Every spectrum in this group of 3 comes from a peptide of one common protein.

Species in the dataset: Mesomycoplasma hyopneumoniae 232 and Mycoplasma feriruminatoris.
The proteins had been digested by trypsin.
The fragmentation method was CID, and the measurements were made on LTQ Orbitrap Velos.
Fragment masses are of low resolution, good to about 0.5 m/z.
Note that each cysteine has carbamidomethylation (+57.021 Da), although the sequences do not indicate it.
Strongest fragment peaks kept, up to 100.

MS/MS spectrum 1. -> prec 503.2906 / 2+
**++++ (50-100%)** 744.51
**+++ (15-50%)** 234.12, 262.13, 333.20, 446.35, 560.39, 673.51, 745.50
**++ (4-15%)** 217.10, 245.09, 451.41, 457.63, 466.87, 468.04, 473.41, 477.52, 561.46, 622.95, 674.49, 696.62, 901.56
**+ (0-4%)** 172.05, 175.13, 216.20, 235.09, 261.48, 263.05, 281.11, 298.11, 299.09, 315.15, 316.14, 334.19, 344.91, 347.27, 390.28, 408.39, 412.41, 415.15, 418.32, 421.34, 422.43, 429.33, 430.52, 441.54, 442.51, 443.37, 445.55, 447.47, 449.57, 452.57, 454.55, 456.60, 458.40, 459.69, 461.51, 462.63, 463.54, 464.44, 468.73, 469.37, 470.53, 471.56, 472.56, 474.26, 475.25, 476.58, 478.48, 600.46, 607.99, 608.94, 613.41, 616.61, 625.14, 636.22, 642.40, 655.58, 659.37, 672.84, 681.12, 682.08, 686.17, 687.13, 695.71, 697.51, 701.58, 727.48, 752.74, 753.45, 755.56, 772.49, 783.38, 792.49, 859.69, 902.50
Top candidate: NFAINVISK [high]
Matched peaks:
217.10  y2-NH3
234.12  y2 or a2
245.09  b2-NH3
262.13  b2
315.15  b3-H2O
316.14  b3-NH3
333.20  b3
347.27  y3
446.35  y4 or b4
560.39  y5
561.46  y5 13C
659.37  b6
673.51  y6
674.49  y6 13C
744.51  y7
745.50  y7 13C

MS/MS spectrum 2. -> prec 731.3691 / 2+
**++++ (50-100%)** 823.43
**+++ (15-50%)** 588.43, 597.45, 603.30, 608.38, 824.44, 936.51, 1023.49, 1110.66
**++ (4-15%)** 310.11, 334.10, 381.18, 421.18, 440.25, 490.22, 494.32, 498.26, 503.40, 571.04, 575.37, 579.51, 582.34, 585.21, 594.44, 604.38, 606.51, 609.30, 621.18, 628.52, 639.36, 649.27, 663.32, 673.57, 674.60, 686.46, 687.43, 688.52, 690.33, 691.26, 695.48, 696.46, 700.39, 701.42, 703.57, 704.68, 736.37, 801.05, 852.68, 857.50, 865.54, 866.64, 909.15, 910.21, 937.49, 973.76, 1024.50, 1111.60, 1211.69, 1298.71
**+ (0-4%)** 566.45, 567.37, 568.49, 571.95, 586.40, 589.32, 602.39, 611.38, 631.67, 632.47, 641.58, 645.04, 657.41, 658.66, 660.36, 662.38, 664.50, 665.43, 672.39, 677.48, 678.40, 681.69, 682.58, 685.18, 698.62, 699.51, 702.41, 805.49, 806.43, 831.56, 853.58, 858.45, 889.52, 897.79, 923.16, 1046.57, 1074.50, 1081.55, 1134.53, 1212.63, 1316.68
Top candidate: YSTSSISQNLAYK [fairly high]
Matched peaks:
310.11  y2
334.10  b3-H2O
381.18  y3
421.18  b4-H2O
494.32  y4
498.26  a5
597.45  y11-H2O^2
606.51  y11^2
608.38  y5
609.30  y5 13C
639.36  b6
736.37  y6
805.49  y7-H2O
806.43  y7-NH3
823.43  y7
824.44  y7 13C
936.51  y8
937.49  y8 13C
1023.49  y9
1024.50  y9 13C
1081.55  b10
1110.66  y10
1111.60  y10 13C
1134.53  b11-H2O
1211.69  y11
1212.63  y11 13C

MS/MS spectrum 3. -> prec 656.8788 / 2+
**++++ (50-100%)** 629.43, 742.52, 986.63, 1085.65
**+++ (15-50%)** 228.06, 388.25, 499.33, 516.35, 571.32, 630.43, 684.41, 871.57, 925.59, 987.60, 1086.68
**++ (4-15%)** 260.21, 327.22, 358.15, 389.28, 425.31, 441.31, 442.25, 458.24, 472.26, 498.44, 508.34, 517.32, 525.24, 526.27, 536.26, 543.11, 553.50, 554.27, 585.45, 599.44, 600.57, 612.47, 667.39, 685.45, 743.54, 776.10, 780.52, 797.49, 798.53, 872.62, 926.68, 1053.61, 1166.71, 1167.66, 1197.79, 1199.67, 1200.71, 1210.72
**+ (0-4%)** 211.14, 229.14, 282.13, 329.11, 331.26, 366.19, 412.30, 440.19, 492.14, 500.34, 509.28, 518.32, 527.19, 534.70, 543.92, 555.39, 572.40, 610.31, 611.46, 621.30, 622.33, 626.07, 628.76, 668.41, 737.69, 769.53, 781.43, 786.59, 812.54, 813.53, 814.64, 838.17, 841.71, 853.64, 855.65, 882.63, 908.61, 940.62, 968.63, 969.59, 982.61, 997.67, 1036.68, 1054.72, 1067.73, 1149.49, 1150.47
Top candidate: INVDEIIQGAIK [high]
Matched peaks:
211.14  b2-NH3
228.06  b2
260.21  y2
327.22  b3
331.26  y3
388.25  y4
389.28  y4 13C
425.31  b4-NH3
442.25  b4
499.33  y5-NH3
500.34  y5-NH3 13C
516.35  y5
517.32  y5 13C
554.27  b5-NH3
555.39  b5-NH3 13C
571.32  b5
572.40  b5 13C
629.43  y6
630.43  y6 13C
667.39  b6-NH3
668.41  b6-NH3 13C
684.41  b6
685.45  b6 13C
742.52  y7
743.54  y7 13C
780.52  b7-NH3
781.43  b7-NH3 13C
797.49  b7
798.53  b7 13C
853.64  y8-H2O
871.57  y8
872.62  y8 13C
908.61  b8-NH3
925.59  b8
926.68  b8 13C
968.63  y9-H2O
982.61  b9
986.63  y9
987.60  y9 13C
1053.61  b10
1054.72  b10 13C
1067.73  y10-H2O
1085.65  y10
1086.68  y10 13C
1166.71  b11
1167.66  b11 13C
1199.67  y11
1200.71  y11 13C

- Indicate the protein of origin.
  Glucose-6-phosphate isomerase (pgi, Q600A8, Mesomycoplasma hyopneumoniae).

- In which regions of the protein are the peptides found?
  NFAINVISK (127-135), INVDEIIQGAIK (215-226), YSTSSISQNLAYK (231-243).

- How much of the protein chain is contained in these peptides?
  covered=34; length=429 residues; coverage=8%